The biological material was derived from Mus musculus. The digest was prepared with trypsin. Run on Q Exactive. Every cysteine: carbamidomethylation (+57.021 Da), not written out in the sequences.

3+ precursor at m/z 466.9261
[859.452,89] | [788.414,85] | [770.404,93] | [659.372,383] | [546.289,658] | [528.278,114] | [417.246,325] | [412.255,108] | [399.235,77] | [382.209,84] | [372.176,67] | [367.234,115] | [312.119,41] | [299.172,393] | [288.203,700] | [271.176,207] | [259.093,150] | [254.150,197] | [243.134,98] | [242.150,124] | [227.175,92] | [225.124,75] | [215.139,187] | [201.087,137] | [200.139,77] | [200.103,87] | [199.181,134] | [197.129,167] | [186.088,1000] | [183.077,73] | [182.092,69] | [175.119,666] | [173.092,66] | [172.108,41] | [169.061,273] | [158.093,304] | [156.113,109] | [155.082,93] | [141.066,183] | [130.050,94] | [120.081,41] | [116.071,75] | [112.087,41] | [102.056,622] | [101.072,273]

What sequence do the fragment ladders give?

Given a precursor m/z of 466.9261 and a charge of 3+, the neutral mass equals 1397.756 Da.

Beginning at water plus a proton (19.018), read the y ions from the C-terminus:
y1 175.119: +156.101 = R
y2 288.203: +113.084 = L/I
y3 417.246: +129.043 = E
y4 546.289: +129.043 = E
y5 659.372: +113.083 = L/I
y6 788.414: +129.042 = E
y7 859.452: +71.038 = A
Last y -> MH+ (whole peptide): 539.31 = an unresolved gap

Reading from the N-terminal end, the b series starts at a proton (1.007):
b2 186.088: +185.081 = a gap that could be A + N, or G + Q
b3 299.172: +113.084 = L/I
b4 412.255: +113.083 = L/I

Across the two ladders, b 412.255 to the complement of y 859.452: 128.06 = Q

These steps get as far as [gap 185.081]LLQAELEELR, leaving the gaps open. L is written for L/I.

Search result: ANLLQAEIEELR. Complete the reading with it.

The gap of 185.081 is AN, calculated 185.080.
Whole peptide: calculated 1397.751 Da, measured 1397.756.

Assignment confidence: very strong
Annotated peaks: 186.088 (b(2)), 288.203 (y(2)), 175.119 (y(1)), 546.289 (y(4)), 102.056 (immonium E), 299.172 (b(3)), 659.372 (y(5)), 417.246 (y(3)), 158.093 (a(2)), 101.072 (immonium Q), 169.061 (b(2)-NH3), 271.176 (a(3)), 215.139 (int(EI-CO)), 259.093 (int(EE)), 201.087 (int(AE)), 199.181 (int(LL-CO)), 242.150 (int(LQ)), 528.278 (y(4)-H2O), 412.255 (b(4)), 243.134 (int(EI)), 770.404 (y(6)-H2O), 227.175 (int(LL)), 859.452 (y(7)), 200.103 (int(QA)), 788.414 (y(6)), 399.235 (y(3)-H2O), 225.124 (int(EI-H2O)), 183.077 (int(AE-H2O)), 372.176 (int(EIE)), 173.092 (int(AE-CO)), 112.087 (immonium R-NH3), 172.108 (int(QA-CO))